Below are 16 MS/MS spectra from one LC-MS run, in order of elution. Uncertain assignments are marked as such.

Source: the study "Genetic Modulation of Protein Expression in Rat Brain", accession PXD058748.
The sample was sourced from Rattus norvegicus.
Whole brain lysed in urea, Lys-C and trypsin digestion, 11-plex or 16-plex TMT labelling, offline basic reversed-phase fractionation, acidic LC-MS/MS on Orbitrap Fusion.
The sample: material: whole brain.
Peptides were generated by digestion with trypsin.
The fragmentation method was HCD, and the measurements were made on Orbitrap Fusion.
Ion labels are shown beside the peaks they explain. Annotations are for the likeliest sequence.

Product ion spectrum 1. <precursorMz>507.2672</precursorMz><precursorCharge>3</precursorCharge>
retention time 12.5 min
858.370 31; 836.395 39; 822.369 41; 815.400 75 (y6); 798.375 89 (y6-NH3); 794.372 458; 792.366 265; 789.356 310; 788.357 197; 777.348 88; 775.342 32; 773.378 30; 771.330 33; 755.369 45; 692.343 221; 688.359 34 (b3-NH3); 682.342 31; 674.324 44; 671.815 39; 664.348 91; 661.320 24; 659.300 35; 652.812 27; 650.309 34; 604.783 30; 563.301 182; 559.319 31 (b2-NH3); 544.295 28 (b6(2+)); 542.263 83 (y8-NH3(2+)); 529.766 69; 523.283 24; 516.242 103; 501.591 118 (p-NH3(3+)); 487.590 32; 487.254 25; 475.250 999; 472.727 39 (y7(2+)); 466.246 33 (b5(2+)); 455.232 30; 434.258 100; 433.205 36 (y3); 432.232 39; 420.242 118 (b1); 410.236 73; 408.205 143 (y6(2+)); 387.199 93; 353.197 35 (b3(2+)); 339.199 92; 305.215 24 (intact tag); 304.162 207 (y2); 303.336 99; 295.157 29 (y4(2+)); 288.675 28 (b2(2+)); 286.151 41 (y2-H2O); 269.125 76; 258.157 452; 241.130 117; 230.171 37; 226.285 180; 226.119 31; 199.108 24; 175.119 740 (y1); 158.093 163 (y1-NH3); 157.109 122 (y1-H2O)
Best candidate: [TMTpro]-DREPEREER
Assignment confidence: 0.99
Error: +5.7 ppm
Organism: Rattus norvegicus
Neutral mass: 1518.780 Da

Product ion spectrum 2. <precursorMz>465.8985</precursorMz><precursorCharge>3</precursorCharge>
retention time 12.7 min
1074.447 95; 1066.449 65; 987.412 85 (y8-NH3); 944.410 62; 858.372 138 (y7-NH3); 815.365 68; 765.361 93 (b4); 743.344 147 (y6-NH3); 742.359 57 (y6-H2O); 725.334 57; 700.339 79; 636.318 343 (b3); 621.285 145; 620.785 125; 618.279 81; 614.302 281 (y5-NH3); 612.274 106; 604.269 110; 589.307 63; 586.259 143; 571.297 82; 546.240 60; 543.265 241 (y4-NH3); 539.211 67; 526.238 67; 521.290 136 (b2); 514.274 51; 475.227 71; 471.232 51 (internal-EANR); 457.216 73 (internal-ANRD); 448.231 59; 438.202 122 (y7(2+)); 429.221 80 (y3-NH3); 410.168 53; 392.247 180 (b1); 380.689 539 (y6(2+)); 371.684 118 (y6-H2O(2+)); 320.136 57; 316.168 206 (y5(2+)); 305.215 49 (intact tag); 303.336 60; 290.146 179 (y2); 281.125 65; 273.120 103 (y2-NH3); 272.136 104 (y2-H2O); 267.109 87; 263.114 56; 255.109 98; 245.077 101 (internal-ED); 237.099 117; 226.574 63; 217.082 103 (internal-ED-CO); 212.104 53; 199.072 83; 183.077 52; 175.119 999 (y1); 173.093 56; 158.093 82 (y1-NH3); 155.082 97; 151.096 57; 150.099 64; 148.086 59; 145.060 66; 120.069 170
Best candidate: [TMTpro]-SEDEANRDR
Assignment confidence: 0.95
Error: +1.9 ppm
Organism: Rattus norvegicus
Neutral mass: 1394.674 Da

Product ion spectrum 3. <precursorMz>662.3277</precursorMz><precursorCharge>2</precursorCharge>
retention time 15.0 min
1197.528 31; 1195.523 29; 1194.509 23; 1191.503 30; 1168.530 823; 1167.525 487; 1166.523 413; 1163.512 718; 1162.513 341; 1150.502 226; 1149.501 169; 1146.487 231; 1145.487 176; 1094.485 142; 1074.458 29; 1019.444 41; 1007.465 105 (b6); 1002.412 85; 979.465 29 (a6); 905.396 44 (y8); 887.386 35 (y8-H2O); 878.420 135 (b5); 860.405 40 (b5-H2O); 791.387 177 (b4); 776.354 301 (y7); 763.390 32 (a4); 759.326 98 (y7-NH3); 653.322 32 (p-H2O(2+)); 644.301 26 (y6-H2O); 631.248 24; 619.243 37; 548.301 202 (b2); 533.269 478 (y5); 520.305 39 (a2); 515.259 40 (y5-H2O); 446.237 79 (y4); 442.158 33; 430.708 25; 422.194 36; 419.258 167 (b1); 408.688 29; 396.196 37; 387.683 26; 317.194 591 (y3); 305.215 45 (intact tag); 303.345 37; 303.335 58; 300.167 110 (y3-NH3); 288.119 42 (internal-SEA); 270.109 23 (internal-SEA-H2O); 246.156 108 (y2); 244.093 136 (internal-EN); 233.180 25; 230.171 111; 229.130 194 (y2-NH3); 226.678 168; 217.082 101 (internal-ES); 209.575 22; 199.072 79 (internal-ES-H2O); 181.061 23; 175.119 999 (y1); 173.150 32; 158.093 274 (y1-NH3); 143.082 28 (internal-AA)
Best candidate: [TMTpro]-NENESEAAR
Assignment confidence: 0.99
Error: +1.6 ppm
Organism: Rattus norvegicus
Neutral mass: 1322.641 Da

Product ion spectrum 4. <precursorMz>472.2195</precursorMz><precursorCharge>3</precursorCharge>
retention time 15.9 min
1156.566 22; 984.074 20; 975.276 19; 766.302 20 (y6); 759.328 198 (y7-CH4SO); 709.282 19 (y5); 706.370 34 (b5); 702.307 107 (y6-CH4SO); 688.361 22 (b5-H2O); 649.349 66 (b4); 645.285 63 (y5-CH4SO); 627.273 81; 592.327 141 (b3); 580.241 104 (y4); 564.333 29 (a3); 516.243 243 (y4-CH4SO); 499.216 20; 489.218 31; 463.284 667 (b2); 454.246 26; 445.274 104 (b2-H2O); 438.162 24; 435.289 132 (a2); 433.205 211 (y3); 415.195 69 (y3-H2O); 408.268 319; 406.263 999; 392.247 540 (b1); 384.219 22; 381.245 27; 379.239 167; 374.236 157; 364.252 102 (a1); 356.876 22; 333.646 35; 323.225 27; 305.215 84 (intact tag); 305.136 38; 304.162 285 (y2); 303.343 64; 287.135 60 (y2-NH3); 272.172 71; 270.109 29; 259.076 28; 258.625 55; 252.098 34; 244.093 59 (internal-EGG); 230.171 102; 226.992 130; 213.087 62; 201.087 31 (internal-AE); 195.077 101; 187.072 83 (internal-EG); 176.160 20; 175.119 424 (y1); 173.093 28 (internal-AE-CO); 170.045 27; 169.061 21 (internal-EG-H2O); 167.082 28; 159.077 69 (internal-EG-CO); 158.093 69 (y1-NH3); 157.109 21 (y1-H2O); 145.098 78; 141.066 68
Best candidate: [TMTpro]-SAEGGEM[Oxidation]EER
Assignment confidence: 0.99
Error: +0.0 ppm
Organism: Rattus norvegicus
Neutral mass: 1413.637 Da

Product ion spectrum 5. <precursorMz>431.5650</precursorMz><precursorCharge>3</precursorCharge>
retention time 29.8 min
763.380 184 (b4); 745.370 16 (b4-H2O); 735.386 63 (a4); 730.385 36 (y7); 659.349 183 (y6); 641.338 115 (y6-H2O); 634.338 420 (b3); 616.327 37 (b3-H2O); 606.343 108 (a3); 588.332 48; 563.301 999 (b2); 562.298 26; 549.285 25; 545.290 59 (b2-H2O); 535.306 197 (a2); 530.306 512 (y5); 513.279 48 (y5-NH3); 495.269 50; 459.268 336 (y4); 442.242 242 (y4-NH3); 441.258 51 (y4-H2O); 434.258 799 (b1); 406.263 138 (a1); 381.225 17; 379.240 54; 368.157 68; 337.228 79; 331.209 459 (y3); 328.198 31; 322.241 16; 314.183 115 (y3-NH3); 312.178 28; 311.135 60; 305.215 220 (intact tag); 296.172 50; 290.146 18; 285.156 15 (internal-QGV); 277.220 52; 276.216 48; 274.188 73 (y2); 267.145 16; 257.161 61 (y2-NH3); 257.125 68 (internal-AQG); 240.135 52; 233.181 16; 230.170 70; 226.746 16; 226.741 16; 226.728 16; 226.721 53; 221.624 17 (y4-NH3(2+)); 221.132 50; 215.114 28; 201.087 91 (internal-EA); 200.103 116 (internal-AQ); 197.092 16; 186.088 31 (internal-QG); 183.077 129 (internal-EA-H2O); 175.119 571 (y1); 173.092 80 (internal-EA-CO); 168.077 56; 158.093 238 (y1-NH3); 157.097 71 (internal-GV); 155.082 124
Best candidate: [TMTpro]-EEAEAQGVR
Assignment confidence: 0.99
Error: +3.0 ppm
Organism: Rattus norvegicus
Neutral mass: 1291.673 Da

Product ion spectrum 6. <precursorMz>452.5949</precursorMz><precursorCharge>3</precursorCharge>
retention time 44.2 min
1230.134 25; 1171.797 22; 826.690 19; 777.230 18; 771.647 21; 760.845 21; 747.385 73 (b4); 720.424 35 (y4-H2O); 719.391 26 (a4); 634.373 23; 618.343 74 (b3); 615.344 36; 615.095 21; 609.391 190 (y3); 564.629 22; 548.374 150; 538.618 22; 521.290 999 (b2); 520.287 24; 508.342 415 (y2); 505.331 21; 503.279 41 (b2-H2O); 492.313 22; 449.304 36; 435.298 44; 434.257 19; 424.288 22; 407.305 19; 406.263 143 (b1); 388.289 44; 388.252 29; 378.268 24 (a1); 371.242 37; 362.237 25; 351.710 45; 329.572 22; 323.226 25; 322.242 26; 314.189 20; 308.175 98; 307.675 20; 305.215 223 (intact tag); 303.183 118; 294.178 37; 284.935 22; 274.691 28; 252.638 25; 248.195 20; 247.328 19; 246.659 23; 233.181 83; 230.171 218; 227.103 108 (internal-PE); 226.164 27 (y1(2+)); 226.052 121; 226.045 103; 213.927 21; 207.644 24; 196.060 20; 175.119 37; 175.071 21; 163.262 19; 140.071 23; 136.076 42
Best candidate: [TMTpro]-TDPETGK[TMTpro]
Assignment confidence: 0.90
Error: +2.9 ppm
Organism: Rattus norvegicus
Neutral mass: 1354.763 Da

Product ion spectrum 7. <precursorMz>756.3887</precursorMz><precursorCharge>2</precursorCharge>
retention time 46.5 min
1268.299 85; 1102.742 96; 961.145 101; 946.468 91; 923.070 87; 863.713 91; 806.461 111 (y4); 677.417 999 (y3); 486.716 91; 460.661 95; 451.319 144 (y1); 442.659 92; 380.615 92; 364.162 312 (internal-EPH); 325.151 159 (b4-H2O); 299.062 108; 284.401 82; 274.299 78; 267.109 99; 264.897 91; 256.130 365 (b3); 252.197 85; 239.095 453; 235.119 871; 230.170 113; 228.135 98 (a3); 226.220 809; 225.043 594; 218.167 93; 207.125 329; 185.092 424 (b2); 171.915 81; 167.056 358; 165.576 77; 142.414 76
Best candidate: [Acetyl]-AAASEPHEPEK[TMTpro]
Assignment confidence: 0.75
Alternative assignments: something else (confidence 0.25)
Neutral mass: 1510.763 Da

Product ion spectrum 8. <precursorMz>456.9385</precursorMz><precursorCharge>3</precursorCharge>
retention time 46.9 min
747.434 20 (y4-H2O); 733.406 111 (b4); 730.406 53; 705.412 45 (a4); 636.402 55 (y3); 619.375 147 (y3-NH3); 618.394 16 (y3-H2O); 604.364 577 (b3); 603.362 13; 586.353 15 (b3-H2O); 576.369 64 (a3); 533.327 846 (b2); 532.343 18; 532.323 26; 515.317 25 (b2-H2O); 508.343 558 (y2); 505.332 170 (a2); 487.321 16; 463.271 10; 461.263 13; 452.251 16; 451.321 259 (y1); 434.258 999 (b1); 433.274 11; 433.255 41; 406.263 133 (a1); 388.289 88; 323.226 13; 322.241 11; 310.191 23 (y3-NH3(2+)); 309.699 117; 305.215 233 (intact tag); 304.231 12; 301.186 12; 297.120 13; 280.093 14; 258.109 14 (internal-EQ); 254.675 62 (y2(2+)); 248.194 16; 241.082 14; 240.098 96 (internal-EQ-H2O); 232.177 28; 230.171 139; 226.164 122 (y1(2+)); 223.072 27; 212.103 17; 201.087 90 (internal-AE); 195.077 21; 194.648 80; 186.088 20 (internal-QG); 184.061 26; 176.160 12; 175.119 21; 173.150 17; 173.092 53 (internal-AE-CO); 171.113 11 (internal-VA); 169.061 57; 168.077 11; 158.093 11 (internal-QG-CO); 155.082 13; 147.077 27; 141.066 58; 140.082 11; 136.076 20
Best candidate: [TMTpro]-EVAEQGK[TMTpro]
Assignment confidence: 0.98
Error: +2.3 ppm
Neutral mass: 1367.794 Da

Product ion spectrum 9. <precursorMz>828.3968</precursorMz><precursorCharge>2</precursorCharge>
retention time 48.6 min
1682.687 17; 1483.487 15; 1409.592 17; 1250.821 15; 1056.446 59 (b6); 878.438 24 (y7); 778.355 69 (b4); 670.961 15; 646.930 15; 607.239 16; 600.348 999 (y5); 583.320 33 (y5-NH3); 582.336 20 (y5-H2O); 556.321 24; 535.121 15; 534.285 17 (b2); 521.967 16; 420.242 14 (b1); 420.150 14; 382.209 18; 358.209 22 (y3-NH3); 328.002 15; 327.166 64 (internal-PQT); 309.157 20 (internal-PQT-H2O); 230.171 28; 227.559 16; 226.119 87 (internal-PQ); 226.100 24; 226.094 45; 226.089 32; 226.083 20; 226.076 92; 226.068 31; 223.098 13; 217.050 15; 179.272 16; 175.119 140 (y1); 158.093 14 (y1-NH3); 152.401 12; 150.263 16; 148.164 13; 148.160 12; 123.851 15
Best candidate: [TMTpro]-DNEDYDPQTVR
Assignment confidence: 0.80
Alternative assignments: something else (confidence 0.20)
Neutral mass: 1654.779 Da

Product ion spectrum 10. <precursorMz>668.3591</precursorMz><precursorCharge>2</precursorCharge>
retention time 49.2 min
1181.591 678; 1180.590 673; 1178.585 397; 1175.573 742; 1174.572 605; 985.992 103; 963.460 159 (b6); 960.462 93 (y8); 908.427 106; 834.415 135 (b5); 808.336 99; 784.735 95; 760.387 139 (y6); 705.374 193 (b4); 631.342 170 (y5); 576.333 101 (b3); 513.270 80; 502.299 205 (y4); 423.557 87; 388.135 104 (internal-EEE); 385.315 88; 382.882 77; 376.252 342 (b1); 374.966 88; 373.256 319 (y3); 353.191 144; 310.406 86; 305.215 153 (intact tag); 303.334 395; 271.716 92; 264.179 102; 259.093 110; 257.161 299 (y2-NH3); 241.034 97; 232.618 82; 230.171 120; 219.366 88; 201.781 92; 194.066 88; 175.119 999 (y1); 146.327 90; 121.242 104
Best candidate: [TMTpro]-AAEEEEVVR
Assignment confidence: 0.99
Error: +2.5 ppm
Organism: Rattus norvegicus
Neutral mass: 1334.704 Da

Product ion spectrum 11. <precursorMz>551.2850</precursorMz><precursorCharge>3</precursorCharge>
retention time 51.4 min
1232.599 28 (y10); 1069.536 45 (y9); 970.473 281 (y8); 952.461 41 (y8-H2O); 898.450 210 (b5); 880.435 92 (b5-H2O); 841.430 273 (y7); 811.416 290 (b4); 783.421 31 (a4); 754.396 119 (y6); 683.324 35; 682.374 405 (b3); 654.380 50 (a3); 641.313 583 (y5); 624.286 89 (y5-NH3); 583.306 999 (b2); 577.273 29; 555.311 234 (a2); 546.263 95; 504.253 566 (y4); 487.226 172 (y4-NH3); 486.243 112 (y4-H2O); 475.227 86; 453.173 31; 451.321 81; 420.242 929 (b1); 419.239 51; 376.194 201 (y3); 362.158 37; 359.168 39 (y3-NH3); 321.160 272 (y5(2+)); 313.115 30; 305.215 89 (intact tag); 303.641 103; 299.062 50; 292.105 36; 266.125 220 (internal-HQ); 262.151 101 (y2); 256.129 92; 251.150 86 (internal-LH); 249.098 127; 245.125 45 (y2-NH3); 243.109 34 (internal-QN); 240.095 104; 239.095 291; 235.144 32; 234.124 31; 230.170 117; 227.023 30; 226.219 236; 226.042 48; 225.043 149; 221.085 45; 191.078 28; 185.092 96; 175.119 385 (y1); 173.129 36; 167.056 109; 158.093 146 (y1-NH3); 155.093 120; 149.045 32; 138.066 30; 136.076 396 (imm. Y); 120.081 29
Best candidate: [TMTpro]-DYVESLHQNSR
Assignment confidence: 0.99
Error: +2.7 ppm
Neutral mass: 1650.833 Da

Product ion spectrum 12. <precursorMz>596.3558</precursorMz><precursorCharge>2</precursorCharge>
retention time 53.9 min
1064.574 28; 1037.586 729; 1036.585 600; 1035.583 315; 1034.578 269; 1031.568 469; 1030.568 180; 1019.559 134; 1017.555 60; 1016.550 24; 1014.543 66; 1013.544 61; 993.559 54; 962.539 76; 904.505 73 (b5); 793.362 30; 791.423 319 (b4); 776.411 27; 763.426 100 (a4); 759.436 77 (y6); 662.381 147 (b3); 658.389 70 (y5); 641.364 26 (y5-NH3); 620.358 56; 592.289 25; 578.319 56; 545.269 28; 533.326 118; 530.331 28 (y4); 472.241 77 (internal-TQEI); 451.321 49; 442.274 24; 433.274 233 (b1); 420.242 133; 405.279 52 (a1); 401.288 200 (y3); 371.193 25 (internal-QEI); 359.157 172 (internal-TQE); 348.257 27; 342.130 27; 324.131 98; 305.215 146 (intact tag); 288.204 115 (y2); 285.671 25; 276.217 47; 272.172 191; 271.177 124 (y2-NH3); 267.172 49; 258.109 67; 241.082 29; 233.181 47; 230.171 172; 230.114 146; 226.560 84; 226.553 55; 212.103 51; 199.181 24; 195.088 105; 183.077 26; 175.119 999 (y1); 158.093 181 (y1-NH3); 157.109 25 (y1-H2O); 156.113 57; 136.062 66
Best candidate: [TMTpro]-QTQEILR
Assignment confidence: 0.90
Error: +2.2 ppm
Organism: Rattus norvegicus
Neutral mass: 1190.697 Da

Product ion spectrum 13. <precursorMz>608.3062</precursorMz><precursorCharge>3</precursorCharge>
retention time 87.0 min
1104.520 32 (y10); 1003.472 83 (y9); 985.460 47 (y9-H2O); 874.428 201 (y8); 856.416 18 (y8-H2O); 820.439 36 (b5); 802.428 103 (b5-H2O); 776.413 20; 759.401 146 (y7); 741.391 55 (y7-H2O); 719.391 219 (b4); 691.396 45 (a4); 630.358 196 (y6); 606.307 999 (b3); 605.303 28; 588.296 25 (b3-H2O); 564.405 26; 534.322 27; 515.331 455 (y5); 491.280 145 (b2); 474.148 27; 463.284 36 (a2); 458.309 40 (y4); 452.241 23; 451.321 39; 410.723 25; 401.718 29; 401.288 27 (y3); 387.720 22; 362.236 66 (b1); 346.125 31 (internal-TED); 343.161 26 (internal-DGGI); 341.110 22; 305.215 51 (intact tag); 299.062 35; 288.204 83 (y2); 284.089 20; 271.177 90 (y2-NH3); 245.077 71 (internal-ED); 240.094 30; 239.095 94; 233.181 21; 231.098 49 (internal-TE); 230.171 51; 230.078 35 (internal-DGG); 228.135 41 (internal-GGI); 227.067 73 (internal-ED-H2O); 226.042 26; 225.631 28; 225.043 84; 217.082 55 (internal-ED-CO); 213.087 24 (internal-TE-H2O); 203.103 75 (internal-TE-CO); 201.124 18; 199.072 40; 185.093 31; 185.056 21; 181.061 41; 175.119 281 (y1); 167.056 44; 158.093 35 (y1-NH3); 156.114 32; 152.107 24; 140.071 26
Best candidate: [TMTpro]-GEDLTEDEDGGIIR
Assignment confidence: 0.99
Error: +2.8 ppm
Organism: Rattus norvegicus
Neutral mass: 1821.897 Da

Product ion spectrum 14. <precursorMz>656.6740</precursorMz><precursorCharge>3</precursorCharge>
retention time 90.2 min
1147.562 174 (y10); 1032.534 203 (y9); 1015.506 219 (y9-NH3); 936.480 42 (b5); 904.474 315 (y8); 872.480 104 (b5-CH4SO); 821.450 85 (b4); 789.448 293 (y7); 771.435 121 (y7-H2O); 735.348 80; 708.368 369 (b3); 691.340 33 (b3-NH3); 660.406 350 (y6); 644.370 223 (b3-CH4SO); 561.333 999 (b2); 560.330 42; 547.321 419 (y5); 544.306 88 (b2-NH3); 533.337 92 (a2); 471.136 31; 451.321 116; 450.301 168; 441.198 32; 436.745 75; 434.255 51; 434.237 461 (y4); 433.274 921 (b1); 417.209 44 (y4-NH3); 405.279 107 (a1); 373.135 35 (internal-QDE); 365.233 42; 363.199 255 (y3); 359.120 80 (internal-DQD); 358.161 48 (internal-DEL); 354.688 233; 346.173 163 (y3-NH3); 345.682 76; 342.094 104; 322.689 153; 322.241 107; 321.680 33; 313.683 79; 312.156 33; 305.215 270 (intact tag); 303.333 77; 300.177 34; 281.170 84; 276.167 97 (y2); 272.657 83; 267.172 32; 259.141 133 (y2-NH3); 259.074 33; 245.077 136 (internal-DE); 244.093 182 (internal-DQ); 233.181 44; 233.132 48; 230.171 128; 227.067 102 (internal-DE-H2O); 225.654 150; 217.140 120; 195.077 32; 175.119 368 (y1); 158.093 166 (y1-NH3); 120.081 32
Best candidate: [TMTpro]-QQM[Oxidation]LDQDELLASTR
Assignment confidence: 0.99
Error: +2.4 ppm
Organism: Rattus norvegicus
Neutral mass: 1967.000 Da

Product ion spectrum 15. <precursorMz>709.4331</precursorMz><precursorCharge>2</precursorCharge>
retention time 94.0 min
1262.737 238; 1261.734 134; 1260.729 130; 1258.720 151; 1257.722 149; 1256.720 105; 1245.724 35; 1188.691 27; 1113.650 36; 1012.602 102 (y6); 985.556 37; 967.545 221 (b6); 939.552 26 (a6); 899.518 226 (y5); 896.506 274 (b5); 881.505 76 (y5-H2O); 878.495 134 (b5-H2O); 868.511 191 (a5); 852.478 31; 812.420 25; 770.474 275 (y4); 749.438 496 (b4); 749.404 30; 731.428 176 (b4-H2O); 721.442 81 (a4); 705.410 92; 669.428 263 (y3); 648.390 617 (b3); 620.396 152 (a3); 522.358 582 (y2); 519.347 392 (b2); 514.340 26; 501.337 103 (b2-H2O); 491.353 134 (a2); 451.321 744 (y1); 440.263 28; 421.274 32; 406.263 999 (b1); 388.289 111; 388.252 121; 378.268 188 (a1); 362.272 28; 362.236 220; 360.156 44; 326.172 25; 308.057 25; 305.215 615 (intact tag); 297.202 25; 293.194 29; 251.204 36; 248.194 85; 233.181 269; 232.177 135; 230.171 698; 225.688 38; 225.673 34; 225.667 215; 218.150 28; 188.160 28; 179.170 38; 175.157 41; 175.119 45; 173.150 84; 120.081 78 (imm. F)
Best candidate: [TMTpro]-TIETFAK[TMTpro]
Assignment confidence: 0.99
Error: +3.0 ppm
Organism: Rattus norvegicus
Neutral mass: 1416.852 Da

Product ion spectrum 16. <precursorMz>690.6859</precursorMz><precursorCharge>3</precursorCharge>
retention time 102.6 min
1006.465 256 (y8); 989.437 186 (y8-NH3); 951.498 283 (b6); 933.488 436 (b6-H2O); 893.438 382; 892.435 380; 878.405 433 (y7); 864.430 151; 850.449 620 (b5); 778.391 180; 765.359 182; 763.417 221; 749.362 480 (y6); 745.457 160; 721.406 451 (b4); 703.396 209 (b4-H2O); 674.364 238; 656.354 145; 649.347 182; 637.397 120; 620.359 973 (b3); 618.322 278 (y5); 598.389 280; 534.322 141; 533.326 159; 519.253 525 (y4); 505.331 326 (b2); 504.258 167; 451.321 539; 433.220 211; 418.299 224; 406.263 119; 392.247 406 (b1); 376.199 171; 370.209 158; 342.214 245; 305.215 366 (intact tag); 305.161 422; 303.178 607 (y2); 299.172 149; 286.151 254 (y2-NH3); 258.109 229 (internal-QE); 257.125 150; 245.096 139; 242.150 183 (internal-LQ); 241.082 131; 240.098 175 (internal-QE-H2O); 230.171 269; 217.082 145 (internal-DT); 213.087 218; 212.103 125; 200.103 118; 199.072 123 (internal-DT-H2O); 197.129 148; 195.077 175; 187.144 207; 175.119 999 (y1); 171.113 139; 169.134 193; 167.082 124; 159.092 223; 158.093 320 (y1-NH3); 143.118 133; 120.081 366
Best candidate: [TMTpro]-SLDTETLQEMVSEQR
Assignment confidence: 0.99
Error: +4.2 ppm
Organism: Rattus norvegicus
Neutral mass: 2069.036 Da